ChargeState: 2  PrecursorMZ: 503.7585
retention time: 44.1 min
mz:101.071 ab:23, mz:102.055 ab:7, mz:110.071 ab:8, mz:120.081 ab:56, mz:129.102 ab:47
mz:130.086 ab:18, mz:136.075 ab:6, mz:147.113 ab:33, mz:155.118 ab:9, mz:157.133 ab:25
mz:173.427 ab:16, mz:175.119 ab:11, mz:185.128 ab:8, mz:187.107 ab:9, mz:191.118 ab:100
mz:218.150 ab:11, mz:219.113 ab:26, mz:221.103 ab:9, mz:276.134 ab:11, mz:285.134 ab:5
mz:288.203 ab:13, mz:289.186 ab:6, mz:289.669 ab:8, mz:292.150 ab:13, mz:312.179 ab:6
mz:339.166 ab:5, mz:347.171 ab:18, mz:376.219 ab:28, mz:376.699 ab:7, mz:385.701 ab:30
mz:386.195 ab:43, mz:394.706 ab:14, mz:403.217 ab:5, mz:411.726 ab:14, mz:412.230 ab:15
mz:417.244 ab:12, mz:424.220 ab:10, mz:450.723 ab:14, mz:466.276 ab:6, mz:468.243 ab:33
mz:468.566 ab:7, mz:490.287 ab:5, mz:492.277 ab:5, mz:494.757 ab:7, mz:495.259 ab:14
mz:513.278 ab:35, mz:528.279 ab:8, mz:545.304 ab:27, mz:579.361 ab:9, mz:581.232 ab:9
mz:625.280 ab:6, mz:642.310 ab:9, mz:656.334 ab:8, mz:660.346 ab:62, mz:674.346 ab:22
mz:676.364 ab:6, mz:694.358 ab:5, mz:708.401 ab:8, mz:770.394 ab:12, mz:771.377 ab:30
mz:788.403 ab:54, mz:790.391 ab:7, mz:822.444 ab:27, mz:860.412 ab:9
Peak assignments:
147.113 → y1
218.150 → y2
289.186 → y3
376.219 → y4
513.278 → y5
660.346 → y6
788.403 → y7
394.706 → y7^2
468.243 → y8^2
219.113 → b2
347.171 → b3
860.412 → b8
129.102 → y1-H2O
130.086 → y1-NH3
770.394 → y7-H2O
771.377 → y7-NH3
385.701 → y7-H2O^2
386.195 → y7-NH3^2
191.118 → a2
494.757 → precursor-H2O^2
276.134 → FQ internal
285.134 → FH internal
101.071 → imm Q
110.071 → imm H
120.081 → imm F
Shortlist: {"AFQFHSAAK": 0.99}
Mods: none | Calculated mass: 1005.5032 Da | Bond coverage: 8 of 8 | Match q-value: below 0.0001 | Precursor neutral mass: 1005.502 Da | Order not fixed by the main ion series: none

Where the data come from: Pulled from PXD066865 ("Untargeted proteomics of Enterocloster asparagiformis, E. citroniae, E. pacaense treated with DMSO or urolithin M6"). For digestion, trypsin was used. The instrument in this experiment was Orbitrap Fusion.